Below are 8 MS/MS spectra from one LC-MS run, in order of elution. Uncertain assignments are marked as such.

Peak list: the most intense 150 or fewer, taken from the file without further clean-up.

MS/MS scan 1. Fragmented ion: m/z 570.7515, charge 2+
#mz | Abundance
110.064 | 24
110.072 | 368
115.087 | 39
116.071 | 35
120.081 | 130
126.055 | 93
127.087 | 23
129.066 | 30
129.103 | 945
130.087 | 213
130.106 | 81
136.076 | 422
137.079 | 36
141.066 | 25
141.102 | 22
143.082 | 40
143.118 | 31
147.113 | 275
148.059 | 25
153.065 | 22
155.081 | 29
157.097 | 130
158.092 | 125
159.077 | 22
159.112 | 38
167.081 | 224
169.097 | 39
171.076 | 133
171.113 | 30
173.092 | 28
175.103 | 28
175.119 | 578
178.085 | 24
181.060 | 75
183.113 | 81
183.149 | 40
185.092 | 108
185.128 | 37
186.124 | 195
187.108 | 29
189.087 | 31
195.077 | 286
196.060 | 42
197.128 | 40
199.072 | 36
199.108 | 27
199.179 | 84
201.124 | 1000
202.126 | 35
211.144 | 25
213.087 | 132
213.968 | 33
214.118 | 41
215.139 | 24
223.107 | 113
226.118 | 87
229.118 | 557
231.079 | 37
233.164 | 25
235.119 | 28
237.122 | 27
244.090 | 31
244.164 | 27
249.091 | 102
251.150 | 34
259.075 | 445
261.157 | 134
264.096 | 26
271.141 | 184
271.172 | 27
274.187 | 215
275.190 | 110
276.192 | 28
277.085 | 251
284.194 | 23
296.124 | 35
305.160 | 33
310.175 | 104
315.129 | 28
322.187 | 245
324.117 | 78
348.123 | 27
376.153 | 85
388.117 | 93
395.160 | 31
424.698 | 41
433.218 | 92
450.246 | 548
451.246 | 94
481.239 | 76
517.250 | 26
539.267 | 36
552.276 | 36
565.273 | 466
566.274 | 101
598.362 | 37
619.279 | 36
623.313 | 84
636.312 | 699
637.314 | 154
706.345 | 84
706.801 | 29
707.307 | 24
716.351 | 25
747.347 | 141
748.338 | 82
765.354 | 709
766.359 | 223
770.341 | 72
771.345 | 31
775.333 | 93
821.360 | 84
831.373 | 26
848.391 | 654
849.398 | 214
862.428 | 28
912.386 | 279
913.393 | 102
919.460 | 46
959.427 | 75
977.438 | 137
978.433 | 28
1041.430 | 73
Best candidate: VEM(+15.99)EADQFR
Posterior probability: 0.99
Competing matches: none
Error: -2.9 ppm
Backbone bonds with an ion: 8 of 8
Explained peaks: 120.081 (immonium F), 158.092 (y1-NH3), 175.119 (y1), 201.124 (a2), 202.126 (a2 M+1), 229.118 (b2), 249.091 (internal EM(+15.99)-CO), 259.075 (internal EM(+15.99)-H2O), 277.085 (internal EM(+15.99)), 305.160 (y2-NH3), 315.129 (internal ADQ), 322.187 (y2), 348.123 (internal M(+15.99)EA), 376.153 (b3), 433.218 (y3-NH3), 450.246 (y3), 451.246 (y3 M+1), 565.273 (y4), 566.274 (y4 M+1), 619.279 (y5-NH3), 636.312 (y5), 637.314 (y5 M+1), 747.347 (y6-H2O), 765.354 (y6), 766.359 (y6 M+1), 848.391 (y7-CH4SO), 849.398 (y7-CH4SO M+1), 912.386 (y7), 913.393 (y7 M+1), 977.438 (y8-CH4SO), 978.433 (y8-CH4SO M+1), 1041.430 (y8)

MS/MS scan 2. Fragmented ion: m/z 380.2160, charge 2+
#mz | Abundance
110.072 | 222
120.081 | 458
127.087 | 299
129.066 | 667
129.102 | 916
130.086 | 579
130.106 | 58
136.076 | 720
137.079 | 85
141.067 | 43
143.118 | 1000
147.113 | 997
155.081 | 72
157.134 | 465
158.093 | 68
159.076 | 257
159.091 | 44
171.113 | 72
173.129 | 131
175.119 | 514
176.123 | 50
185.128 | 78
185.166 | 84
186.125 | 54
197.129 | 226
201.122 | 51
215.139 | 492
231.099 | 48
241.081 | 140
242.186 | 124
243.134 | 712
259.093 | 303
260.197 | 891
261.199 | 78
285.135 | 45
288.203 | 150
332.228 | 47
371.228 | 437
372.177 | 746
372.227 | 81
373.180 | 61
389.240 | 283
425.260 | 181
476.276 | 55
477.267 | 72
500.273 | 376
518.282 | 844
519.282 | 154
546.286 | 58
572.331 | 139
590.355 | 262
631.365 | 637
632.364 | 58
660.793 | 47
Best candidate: AGLEELK
Posterior probability: 0.45
Competing matches: AGIEEIK (prob. 0.45)
These differ only by I and L, which have the same mass.
Explained peaks for the leading candidate: 129.066 (b2), 129.102 (y1-H2O), 130.086 (y1-NH3), 130.106 (y1-H2O M+1), 147.113 (y1), 242.186 (y2-H2O), 260.197 (y2), 261.199 (y2 M+1), 371.228 (y3-H2O), 372.177 (internal LEE), 373.180 (internal LEE M+1), 389.240 (y3), 500.273 (y4-H2O), 518.282 (y4), 519.282 (y4 M+1), 631.365 (y5), 632.364 (y5 M+1)

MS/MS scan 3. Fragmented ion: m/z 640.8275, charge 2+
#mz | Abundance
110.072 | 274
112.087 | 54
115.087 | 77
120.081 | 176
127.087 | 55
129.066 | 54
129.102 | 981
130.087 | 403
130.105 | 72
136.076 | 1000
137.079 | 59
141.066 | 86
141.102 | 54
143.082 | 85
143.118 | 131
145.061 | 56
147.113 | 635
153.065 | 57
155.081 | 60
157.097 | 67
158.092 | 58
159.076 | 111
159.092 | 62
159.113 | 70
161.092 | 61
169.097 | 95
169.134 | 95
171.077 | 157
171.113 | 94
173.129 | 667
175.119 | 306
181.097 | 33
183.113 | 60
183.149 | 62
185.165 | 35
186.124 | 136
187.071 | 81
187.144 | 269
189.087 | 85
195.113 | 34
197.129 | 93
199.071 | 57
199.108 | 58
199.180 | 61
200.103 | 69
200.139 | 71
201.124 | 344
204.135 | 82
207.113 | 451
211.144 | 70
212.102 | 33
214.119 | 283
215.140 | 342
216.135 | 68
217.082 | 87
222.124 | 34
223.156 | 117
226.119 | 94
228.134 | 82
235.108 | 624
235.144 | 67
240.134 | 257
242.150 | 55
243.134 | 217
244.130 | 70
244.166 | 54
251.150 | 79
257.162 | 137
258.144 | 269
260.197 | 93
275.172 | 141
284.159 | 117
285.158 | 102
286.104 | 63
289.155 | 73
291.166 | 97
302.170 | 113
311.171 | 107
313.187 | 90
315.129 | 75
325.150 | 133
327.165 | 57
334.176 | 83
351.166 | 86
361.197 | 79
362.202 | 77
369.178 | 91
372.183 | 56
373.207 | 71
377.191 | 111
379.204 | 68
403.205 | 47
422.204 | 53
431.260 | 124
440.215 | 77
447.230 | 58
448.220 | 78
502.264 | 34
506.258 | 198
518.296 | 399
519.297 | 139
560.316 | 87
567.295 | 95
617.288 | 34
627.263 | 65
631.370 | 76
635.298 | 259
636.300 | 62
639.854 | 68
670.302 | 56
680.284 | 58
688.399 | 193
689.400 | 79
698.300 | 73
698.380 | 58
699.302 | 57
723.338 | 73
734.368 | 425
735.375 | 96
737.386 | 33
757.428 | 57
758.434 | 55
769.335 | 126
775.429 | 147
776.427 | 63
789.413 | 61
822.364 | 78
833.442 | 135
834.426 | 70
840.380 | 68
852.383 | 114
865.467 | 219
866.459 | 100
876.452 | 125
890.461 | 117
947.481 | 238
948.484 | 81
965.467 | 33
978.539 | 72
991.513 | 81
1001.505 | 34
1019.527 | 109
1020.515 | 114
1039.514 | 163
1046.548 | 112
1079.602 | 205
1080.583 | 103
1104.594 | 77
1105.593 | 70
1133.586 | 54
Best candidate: no peptide assigned

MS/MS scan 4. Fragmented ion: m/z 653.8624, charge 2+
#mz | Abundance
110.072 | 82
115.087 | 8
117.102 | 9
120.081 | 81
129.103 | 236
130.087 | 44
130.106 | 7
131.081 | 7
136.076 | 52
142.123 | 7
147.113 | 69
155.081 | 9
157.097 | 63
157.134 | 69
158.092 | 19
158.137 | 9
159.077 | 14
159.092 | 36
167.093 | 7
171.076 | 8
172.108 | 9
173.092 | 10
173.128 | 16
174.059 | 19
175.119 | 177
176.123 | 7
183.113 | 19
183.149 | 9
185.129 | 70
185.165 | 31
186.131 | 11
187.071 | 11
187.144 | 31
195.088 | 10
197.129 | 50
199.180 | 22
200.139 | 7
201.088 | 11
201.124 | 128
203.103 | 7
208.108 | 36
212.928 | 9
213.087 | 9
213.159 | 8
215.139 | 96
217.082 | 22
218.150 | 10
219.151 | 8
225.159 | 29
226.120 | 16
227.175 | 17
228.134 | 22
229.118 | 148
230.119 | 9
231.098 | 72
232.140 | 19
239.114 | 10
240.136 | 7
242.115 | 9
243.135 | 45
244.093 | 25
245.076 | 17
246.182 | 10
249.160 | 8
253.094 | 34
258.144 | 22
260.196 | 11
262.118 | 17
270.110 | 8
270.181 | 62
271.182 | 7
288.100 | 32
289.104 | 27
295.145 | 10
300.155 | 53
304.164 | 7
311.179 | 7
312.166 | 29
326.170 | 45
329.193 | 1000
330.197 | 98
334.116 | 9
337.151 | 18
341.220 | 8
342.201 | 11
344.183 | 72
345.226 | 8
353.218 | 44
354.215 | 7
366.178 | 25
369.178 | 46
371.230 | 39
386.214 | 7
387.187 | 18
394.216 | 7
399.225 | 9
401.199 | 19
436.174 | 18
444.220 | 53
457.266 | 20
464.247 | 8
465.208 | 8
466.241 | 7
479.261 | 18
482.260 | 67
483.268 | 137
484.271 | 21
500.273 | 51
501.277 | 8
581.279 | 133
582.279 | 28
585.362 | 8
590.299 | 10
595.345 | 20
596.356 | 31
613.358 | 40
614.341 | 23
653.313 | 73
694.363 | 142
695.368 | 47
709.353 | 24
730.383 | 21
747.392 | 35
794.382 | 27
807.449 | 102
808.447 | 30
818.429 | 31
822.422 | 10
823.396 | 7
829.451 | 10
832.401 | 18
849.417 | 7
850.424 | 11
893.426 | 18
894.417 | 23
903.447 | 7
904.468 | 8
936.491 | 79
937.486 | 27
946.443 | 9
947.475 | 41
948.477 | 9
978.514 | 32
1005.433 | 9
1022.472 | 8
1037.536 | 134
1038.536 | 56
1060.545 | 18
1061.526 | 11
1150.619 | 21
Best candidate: GLVTEIIHDPGR
Posterior probability: 0.90
Competing matches: GVLTEIIHDPGR (prob. 0.05)
These differ by one swap of neighbours.
Error: +4.7 ppm
Backbone bonds with an ion: 9 of 11
Explained peaks for the leading candidate: 110.072 (immonium H), 155.081 (internal PG), 158.092 (y1-NH3), 173.128 (internal VT-CO), 175.119 (y1), 176.123 (y1 M+1), 183.113 (internal VT-H2O), 185.165 (internal LV-CO), 199.180 (internal II-CO), 201.124 (internal VT), 203.103 (internal TE-CO), 213.087 (internal DP), 213.159 (internal LV), 215.139 (internal EI-CO), 227.175 (internal II), 231.098 (internal TE), 232.140 (y2), 243.135 (internal EI), 253.094 (internal HD), 270.110 (internal DPG), 270.181 (b3), 271.182 (b3 M+1), 312.166 (y3-NH3), 326.170 (internal TEI-H2O), 329.193 (y3), 330.197 (y3 M+1), 344.183 (internal TEI), 353.218 (b4-H2O), 366.178 (internal IHD), 371.230 (b4), 444.220 (y4), 457.266 (internal TEII), 479.261 (internal IIHD), 482.260 (b5-H2O), 500.273 (b5), 501.277 (b5 M+1), 581.279 (y5), 582.279 (y5 M+1), 585.362 (a6), 595.345 (b6-H2O), 613.358 (b6), 694.363 (y6), 695.368 (y6 M+1), 807.449 (y7), 808.447 (y7 M+1), 936.491 (y8), 937.486 (y8 M+1), 1037.536 (y9), 1038.536 (y9 M+1)

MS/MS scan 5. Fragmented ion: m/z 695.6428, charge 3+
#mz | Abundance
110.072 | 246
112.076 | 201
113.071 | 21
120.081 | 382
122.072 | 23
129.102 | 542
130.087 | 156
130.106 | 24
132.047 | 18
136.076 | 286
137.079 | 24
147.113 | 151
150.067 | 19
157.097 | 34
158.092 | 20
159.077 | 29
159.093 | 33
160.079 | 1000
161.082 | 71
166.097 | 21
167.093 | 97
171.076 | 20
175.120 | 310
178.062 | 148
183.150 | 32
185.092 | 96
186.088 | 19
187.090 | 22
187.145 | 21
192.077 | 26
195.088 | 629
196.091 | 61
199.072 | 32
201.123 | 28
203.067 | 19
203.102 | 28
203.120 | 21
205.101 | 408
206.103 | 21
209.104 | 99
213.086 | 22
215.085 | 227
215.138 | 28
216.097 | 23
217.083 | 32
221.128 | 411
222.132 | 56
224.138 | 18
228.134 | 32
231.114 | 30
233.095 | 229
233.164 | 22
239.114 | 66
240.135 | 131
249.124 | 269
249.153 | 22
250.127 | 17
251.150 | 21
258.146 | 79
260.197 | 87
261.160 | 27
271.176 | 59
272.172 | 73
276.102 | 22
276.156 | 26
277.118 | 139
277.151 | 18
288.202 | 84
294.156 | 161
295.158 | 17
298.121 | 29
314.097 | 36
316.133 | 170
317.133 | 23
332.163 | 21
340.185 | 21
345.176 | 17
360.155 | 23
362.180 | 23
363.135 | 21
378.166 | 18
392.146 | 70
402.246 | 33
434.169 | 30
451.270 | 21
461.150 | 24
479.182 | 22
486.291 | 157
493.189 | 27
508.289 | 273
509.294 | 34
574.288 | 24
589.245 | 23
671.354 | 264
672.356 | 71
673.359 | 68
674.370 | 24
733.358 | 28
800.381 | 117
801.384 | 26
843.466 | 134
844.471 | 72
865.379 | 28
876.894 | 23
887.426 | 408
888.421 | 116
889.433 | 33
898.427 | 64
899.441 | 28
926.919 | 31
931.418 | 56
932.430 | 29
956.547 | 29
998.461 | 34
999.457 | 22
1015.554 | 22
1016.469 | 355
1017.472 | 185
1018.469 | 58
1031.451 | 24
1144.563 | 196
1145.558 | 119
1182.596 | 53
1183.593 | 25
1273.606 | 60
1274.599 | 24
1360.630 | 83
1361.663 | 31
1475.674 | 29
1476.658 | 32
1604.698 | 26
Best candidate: MTTFEDSEKESEYGYIR
Posterior probability: 0.99
Competing matches: none
Error: +1.0 ppm
Backbone bonds with an ion: 14 of 16
Explained peaks: 120.081 (immonium F), 136.076 (immonium Y), 137.079 (immonium Y M+1), 158.092 (y1-NH3), 175.120 (y1), 205.101 (a2), 206.103 (a2 M+1), 215.085 (b2-H2O), 233.095 (b2), 271.176 (y2-NH3), 288.202 (y2), 316.133 (b3-H2O), 317.133 (b3-H2O M+1), 345.176 (internal SEK), 360.155 (internal TFE-H2O), 378.166 (internal TFE), 392.146 (internal FED), 451.270 (y3), 461.150 (internal EDSE), 493.189 (internal TFED), 508.289 (y4), 509.294 (y4 M+1), 671.354 (y5), 672.356 (y5 M+1), 800.381 (y6), 801.384 (y6 M+1), 887.426 (y7), 926.919 (y15++), 998.461 (y8-H2O), 999.457 (y8-H2O M+1), 1016.469 (y8), 1017.472 (y8 M+1), 1018.469 (y8 M+2), 1144.563 (y9), 1145.558 (y9 M+1), 1273.606 (y10), 1274.599 (y10 M+1), 1360.630 (y11), 1475.674 (y12), 1604.698 (y13)

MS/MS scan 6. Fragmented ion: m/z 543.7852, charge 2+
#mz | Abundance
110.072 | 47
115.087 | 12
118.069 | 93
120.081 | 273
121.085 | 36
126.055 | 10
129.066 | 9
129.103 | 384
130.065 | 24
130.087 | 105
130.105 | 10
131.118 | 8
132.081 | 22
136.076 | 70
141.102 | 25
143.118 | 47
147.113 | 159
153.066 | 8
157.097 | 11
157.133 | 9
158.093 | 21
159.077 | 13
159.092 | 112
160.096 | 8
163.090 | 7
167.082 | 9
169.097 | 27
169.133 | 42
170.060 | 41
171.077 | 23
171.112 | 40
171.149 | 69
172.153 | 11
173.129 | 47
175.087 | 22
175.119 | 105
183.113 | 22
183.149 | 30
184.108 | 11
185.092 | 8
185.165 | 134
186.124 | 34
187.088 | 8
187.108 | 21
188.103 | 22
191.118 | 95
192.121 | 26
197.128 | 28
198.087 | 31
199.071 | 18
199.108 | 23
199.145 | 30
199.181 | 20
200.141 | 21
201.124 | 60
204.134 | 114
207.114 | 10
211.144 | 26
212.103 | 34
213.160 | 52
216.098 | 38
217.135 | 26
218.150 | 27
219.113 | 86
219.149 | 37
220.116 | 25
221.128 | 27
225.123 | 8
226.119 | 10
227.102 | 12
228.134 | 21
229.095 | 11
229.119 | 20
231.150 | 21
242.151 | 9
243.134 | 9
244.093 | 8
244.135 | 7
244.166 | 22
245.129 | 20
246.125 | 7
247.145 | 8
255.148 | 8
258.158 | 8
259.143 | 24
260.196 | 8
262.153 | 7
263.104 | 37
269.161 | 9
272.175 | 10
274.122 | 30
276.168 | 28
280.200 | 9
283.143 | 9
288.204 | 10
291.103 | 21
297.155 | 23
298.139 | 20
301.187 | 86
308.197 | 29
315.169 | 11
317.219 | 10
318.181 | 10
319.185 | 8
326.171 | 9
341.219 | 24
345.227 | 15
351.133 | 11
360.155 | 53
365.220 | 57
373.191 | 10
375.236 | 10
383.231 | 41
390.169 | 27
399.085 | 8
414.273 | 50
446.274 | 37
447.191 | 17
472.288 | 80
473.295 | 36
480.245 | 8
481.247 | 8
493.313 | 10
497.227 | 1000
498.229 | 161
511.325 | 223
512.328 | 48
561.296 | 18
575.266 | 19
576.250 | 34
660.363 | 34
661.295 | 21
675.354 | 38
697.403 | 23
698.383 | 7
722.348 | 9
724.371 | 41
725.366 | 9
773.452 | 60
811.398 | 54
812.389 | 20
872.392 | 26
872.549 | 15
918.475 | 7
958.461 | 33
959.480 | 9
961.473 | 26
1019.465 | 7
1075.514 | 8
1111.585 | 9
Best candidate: KFSPFDFAK
Posterior probability: 0.80
Competing matches: other (prob. 0.20)
Explained peaks: 120.081 (immonium F), 121.085 (immonium F M+1), 129.103 (y1-H2O), 130.087 (y1-NH3), 130.105 (y1-H2O M+1), 147.113 (y1), 200.141 (y2-H2O), 201.124 (y2-NH3), 218.150 (y2), 258.158 (b2-H2O), 259.143 (b2-NH3), 276.168 (b2), 365.220 (y3), 480.245 (y4), 722.348 (b6), 724.371 (y6), 811.398 (y7), 958.461 (y8)

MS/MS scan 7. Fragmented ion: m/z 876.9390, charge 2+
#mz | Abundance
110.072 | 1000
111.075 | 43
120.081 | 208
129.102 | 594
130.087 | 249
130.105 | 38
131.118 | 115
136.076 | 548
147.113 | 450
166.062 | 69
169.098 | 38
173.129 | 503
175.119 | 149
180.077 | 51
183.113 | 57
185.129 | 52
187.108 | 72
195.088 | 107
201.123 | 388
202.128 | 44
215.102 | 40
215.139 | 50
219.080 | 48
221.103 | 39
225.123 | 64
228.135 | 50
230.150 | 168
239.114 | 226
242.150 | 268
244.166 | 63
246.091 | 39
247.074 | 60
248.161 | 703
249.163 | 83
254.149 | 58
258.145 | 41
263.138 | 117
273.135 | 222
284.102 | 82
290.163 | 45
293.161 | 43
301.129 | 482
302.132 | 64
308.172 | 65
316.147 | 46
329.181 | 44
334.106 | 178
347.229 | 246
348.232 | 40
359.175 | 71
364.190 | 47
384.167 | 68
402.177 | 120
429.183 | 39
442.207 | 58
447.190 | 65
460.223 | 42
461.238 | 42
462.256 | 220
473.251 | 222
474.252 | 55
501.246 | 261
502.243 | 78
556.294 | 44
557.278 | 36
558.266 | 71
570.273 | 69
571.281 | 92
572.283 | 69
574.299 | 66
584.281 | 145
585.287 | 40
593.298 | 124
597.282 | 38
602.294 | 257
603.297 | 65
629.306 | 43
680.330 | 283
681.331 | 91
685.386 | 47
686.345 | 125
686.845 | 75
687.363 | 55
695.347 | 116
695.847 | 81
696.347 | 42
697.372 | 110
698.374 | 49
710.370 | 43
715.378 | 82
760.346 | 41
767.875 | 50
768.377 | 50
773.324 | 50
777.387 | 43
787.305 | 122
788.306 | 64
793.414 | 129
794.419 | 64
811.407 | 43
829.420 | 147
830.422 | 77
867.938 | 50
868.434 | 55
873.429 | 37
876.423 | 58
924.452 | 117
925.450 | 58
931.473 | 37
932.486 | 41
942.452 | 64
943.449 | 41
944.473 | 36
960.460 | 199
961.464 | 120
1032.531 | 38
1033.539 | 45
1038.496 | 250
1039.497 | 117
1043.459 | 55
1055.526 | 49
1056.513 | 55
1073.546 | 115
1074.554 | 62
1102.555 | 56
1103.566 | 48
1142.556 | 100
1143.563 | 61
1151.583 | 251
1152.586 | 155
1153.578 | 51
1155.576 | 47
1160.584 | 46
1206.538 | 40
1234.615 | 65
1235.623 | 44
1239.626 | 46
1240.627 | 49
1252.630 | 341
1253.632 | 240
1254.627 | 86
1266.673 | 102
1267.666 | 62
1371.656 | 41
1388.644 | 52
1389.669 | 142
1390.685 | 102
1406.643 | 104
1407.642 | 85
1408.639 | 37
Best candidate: SIYHTLNMLSMDVTK
Posterior probability: 0.99
Competing matches: none
Error: +2.7 ppm
Backbone bonds with an ion: 13 of 14
Explained peaks: 110.072 (immonium H), 111.075 (immonium H M+1), 129.102 (y1-H2O), 130.087 (y1-NH3), 130.105 (y1-H2O M+1), 136.076 (immonium Y), 147.113 (y1), 173.129 (a2), 183.113 (b2-H2O), 187.108 (internal DV-CO), 201.123 (b2), 202.128 (b2 M+1), 215.102 (internal DV), 215.139 (internal TL), 219.080 (internal SM), 221.103 (internal HT-H2O), 228.135 (internal LN), 230.150 (y2-H2O), 239.114 (internal HT), 246.091 (internal NM), 247.074 (internal MD), 248.161 (y2), 249.163 (y2 M+1), 273.135 (internal YH-CO), 301.129 (internal YH), 302.132 (internal YH M+1), 329.181 (internal TLN), 334.106 (internal SMD), 347.229 (y3), 348.232 (y3 M+1), 359.175 (internal LNM), 364.190 (b3), 384.167 (internal YHT-H2O), 402.177 (internal YHT), 447.190 (internal LSMD), 460.223 (internal TLNM), 462.256 (y4), 473.251 (a4), 474.252 (a4 M+1), 501.246 (b4), 574.299 (a5), 584.281 (b5-H2O), 585.287 (b5-H2O M+1), 593.298 (y5), 602.294 (b5), 603.297 (b5 M+1), 680.330 (y6), 681.331 (y6 M+1), 686.345 (y12-H2O++), 686.845 (y12-H2O++ M+1), 695.347 (y12++), 695.847 (y12++ M+1), 696.347 (y12++ M+2), 697.372 (b6-H2O), 698.374 (b6-H2O M+1), 715.378 (b6), 767.875 (y13-H2O++), 768.377 (y13-H2O++ M+1), 793.414 (y7), 794.419 (y7 M+1), 811.407 (b7-H2O), 829.420 (b7), 830.422 (b7 M+1), 867.938 (parent-H2O++), 868.434 (parent-H2O++ M+1), 924.452 (y8), 925.450 (y8 M+1), 942.452 (b8-H2O), 943.449 (b8-H2O M+1), 960.460 (b8), 961.464 (b8 M+1), 1038.496 (y9), 1039.497 (y9 M+1), 1055.526 (b9-H2O), 1056.513 (b9-NH3), 1073.546 (b9), 1074.554 (b9 M+1), 1142.556 (b10-H2O), 1143.563 (b10-H2O M+1), 1151.583 (y10), 1152.586 (y10 M+1), 1160.584 (b10), 1234.615 (y11-H2O), 1235.623 (y11-H2O M+1), 1252.630 (y11), 1253.632 (y11 M+1), 1254.627 (y11 M+2), 1388.644 (b12-H2O), 1406.643 (b12), 1407.642 (b12 M+1), 1408.639 (b12 M+2)

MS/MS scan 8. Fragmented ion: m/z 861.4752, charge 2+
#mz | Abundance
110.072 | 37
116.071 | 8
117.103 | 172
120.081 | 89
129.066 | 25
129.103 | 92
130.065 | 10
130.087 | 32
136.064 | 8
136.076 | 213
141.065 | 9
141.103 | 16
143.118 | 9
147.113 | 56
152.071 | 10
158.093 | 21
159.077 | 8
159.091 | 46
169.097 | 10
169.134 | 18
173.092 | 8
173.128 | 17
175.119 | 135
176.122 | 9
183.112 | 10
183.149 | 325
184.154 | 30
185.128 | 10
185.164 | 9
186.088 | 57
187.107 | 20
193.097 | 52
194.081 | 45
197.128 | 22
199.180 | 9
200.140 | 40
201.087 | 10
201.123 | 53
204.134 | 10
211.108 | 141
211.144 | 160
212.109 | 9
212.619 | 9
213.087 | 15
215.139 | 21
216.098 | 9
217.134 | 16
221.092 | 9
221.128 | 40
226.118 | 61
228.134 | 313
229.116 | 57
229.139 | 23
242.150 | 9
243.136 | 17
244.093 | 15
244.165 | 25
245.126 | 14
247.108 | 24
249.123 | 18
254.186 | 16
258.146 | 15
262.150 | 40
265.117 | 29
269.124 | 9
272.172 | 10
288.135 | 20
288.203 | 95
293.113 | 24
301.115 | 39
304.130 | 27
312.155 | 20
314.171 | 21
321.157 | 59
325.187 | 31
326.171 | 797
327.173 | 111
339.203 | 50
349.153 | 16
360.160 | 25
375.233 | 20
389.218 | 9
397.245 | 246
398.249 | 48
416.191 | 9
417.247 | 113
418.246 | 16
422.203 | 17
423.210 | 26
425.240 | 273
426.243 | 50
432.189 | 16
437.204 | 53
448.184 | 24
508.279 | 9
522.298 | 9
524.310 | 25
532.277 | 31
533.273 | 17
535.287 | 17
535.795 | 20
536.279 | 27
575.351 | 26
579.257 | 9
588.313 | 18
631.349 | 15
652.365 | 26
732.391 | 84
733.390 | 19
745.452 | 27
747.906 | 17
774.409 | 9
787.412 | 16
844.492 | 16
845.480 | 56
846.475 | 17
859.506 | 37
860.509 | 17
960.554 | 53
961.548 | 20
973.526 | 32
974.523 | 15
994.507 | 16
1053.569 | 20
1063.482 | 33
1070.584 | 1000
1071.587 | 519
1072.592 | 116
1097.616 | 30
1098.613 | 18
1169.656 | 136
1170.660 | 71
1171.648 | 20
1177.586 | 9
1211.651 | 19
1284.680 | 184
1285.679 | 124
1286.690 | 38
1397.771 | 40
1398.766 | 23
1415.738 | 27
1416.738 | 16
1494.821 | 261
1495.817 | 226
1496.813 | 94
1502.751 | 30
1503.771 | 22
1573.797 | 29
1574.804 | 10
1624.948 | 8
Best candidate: VQPIEVPQISVDELR
Posterior probability: 0.90
Competing matches: none
Error: -0.1 ppm
Backbone bonds with an ion: 8 of 14
Explained peaks: 158.093 (y1-NH3), 175.119 (y1), 176.122 (y1 M+1), 200.140 (a2), 211.108 (b2-NH3), 228.134 (b2), 229.139 (b2 M+1), 288.203 (y2), 325.187 (b3), 326.171 (internal EVP), 327.173 (internal EVP M+1), 339.203 (internal QPI), 417.247 (y3), 418.246 (y3 M+1), 532.277 (y4), 631.349 (y5), 747.906 (y13++), 1284.680 (y11), 1285.679 (y11 M+1), 1286.690 (y11 M+2), 1397.771 (y12), 1398.766 (y12 M+1), 1494.821 (y13), 1495.817 (y13 M+1), 1496.813 (y13 M+2)

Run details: The digest was prepared with trypsin. Analysis was carried out on Q Exactive.